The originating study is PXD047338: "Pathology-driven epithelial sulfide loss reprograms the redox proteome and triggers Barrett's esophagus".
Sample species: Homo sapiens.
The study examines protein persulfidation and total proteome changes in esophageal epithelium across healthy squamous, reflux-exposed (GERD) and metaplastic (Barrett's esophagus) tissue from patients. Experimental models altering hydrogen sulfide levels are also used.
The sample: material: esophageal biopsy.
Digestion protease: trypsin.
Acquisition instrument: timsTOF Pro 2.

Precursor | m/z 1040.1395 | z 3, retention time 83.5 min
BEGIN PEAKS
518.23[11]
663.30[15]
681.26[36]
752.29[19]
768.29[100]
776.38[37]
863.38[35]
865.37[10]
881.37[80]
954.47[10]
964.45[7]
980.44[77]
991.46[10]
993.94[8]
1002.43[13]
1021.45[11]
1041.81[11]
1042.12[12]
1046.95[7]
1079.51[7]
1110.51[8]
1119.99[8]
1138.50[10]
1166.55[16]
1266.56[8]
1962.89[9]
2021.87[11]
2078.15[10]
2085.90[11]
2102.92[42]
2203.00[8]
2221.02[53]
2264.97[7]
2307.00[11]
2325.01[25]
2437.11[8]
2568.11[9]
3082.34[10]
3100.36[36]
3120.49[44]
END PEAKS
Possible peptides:
* TLYEMELSQMQSHASDTSVVLSM(diox)DNNR: tentative
Marked peaks:
518.23  y4
681.26  y5
768.29  y6
863.38  y7-18
881.37  y7
980.44  y8
1079.51  y9
1110.51  b20-18^2
1119.99  y20^2
1166.55  y10
2021.87  b18-18
2221.02  b20-17